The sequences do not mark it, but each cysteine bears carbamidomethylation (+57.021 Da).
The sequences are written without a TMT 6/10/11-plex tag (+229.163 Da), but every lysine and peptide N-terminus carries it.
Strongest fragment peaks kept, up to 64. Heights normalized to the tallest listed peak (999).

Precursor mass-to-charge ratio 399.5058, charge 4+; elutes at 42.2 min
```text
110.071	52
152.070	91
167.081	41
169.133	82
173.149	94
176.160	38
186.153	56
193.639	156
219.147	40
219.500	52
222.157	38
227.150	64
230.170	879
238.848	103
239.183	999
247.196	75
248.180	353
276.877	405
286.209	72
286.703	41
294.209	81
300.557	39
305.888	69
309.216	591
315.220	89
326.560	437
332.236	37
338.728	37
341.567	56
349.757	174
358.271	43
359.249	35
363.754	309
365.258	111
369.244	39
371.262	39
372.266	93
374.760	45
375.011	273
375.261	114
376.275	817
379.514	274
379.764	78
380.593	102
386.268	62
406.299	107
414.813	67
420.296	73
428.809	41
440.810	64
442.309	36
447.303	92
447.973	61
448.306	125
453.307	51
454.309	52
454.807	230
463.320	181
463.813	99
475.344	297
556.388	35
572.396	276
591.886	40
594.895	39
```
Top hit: RKIS[Phospho]PVK [almost certain, 99%]
Modified residues: phosphorylation on S4; Molecular formula: C61[13C]12H131N15[15N]3O18P; Calculated monoisotopic mass: 1593.9940 Da; Bonds covered: 6 of 6; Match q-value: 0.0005; From protein: Tyrosyl-DNA phosphodiesterase 1 (TDP1, Q9NUW8); Position in protein: 58-64; Observed mass: 1593.994 Da; Order not shown by the fragments: none
Assigned peaks:
376.275: y1
475.344: y2
572.396: y3
286.703: y3²⁺
386.268: b1
193.639: b1²⁺
372.266: b2²⁺
428.809: b3²⁺
286.209: b3³⁺
359.249: y1-NH3
556.388: y6-H3PO4²⁺
363.754: b2-NH3²⁺
420.296: b3-NH3²⁺
463.320: b4-H3PO4²⁺
375.011: p-H3PO4⁴⁺
230.170: whole tag
375.261: p-H3PO4⁴⁺ iso1

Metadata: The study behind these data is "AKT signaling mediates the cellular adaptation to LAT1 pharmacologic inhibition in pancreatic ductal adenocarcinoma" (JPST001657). Sample organism: Homo sapiens. Cleaved with trypsin. For these measurements the instrument was Q Exactive.